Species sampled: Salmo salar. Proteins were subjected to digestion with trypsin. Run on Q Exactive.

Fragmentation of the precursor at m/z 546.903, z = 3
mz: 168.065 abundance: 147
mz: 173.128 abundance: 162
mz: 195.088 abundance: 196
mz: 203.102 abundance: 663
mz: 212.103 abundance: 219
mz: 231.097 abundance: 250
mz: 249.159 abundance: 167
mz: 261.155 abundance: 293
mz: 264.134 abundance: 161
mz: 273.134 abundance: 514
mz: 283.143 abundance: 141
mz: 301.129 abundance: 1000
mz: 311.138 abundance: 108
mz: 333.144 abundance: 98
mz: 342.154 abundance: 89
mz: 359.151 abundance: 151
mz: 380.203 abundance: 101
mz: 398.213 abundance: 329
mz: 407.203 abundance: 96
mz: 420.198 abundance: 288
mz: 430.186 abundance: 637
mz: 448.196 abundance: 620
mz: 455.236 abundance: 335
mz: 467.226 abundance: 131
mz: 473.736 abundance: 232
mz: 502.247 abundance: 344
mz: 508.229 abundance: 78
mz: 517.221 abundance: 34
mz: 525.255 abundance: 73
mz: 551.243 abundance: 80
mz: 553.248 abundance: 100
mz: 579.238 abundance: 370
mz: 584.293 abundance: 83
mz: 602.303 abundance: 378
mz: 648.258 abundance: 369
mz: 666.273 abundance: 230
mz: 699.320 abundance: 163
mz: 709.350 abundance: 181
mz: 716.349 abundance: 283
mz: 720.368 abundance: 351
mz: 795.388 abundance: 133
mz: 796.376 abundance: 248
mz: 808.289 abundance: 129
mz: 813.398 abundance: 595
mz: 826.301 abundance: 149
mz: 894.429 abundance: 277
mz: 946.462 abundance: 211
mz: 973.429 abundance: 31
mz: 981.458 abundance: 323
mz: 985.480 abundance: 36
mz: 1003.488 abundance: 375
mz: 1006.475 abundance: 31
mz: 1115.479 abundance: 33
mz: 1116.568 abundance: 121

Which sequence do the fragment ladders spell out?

Neutral mass 1637.687 Da (precursor m/z 546.903, 3+).

Starting from water plus a proton (19.018), the y series reads from the C-terminus:
y 261.155: +242.137 = tentatively E + L/I, or K + N, order unknown
y 398.213: +137.058 = H
y 455.236: +57.023 = G
y 602.303: +147.067 = F
y 716.349: +114.046 = N
y 813.398: +97.049 = P
y 973.429: +160.031 = C(+57.02)
Last y ion to whole peptide (MH+): 665.27 = a gap, left open

b fragments, read from the N-terminus, starting with one proton (1.007):
b2 301.129: +300.122 = tentatively H + Y, or N + W, order unknown
b3 448.196: +147.067 = F
b4 579.238: +131.042 = M
b5 666.273: +87.035 = S
b6 826.301: +160.028 = C(+57.02)

What the steps support is [300.122 Da]FMSC(+57.02)PNFGH[242.137 Da]; they leave the rest open.

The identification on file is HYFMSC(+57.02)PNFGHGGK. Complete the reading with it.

Gap 300.122 -> HY (300.122)
Gap 242.137 -> GGK (242.138)
The whole peptide comes to 1637.687 Da, against 1637.687 measured.

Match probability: 99%
Assignments:
ion	m/z
internal-GH	195.088
internal-PN	212.103
y3	261.155
a2	273.134
internal-YF-CO	283.143
b2	301.129
internal-YF	311.138
internal-FGH	342.154
y4-H2O	380.203
y4	398.213
y8++	407.203
a3	420.198
b3-H2O	430.186
b3	448.196
y5	455.236
a4	551.243
internal-PNFGH	553.248
b4	579.238
y6	602.303
b5-H2O	648.258
b5	666.273
y7-NH3	699.320
y7	716.349
y8-NH3	796.376
b6-H2O	808.289
y8	813.398
b6	826.301
y9	973.429
Probable co-eluting peptide: TEQYLGPEGC(+57.02)LDKK, charge 3, m/z 546.60; its peaks: b2 231.097, y6 720.368, y8 946.462, y9 1003.488, y10 1116.568